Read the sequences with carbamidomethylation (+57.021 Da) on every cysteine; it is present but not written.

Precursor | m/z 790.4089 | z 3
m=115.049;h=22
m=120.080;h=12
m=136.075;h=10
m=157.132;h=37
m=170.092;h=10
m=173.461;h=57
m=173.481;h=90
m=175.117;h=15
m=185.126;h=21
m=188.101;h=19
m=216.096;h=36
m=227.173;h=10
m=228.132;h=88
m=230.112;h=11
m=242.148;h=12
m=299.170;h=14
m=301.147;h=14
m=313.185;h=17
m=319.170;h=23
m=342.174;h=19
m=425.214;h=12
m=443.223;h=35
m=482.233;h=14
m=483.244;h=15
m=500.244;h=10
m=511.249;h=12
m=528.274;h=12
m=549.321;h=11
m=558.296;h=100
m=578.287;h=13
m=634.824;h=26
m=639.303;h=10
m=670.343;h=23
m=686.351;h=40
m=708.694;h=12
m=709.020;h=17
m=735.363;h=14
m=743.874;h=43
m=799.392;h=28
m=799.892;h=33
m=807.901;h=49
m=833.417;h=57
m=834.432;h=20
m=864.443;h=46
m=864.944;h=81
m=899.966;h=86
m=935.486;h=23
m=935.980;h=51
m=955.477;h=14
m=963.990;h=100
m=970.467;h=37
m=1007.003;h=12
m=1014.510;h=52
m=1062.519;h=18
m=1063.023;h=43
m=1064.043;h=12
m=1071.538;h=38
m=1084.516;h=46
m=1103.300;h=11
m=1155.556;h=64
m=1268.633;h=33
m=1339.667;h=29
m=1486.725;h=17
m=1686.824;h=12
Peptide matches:
  (carb)-ALNTGAALQFALANHFQPAAGSR 75%
  something else 25%
Assignments:
m=115.049;h=22 b1
m=120.080;h=12 immonium F
m=136.075;h=10 ?
m=157.132;h=37 int(AL-28)
m=170.092;h=10 ?
m=173.461;h=57 ?
m=173.481;h=90 ?
m=175.117;h=15 y1
m=185.126;h=21 int(AL)
m=188.101;h=19 int(NT-28)
m=216.096;h=36 int(NT)
m=227.173;h=10 ?
m=228.132;h=88 b2
m=230.112;h=11 int(TGA)
m=242.148;h=12 int(LQ)
m=299.170;h=14 int(LAN)
m=301.147;h=14 int(TGAA)
m=313.185;h=17 int(ALQ)
m=319.170;h=23 y3
m=342.174;h=19 b3
m=425.214;h=12 b4-18
m=443.223;h=35 b4
m=482.233;h=14 b5-18
m=483.244;h=15 ?
m=500.244;h=10 b5
m=511.249;h=12 ?
m=528.274;h=12 ?
m=549.321;h=11 ?
m=558.296;h=100 y6
m=578.287;h=13 y11(2+)
m=634.824;h=26 y12(2+)
m=639.303;h=10 ?
m=670.343;h=23 y13(2+)
m=686.351;h=40 y7
m=708.694;h=12 ?
m=709.020;h=17 ?
m=735.363;h=14 y14-17(2+)
m=743.874;h=43 y14(2+)
m=799.392;h=28 y15-17(2+)
m=799.892;h=33 y15-17(2+) 13C
m=807.901;h=49 y15(2+)
m=833.417;h=57 y8
m=834.432;h=20 ?
m=864.443;h=46 y16(2+)
m=864.944;h=81 y16(2+) 13C
m=899.966;h=86 y17(2+)
m=935.486;h=23 y18(2+)
m=935.980;h=51 y18(2+) 13C
m=955.477;h=14 y19-17(2+)
m=963.990;h=100 y19(2+)
m=970.467;h=37 y9
m=1007.003;h=12 ?
m=1014.510;h=52 y20(2+)
m=1062.519;h=18 y21-18(2+)
m=1063.023;h=43 y21-17(2+)
m=1064.043;h=12 ?
m=1071.538;h=38 y21(2+)
m=1084.516;h=46 y10
m=1103.300;h=11 ?
m=1155.556;h=64 y11
m=1268.633;h=33 y12
m=1339.667;h=29 y13
m=1486.725;h=17 y14
m=1686.824;h=12 ?

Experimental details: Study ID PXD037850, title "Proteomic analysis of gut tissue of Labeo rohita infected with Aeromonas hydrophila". Sample origin: Labeo rohita. SDS lysis, FASP trypsin digestion, C18 tip cleanup; 1 ug peptides on Easy-nLC 1200 with Orbitrap Fusion, 120 min gradient, DDA, label-free quantification. Experimental condition: material: intestine tissue; treatment: vehicle (PBS injection); time: 48 hours post infection. The digest was prepared with trypsin. Acquired on Orbitrap Fusion with HCD.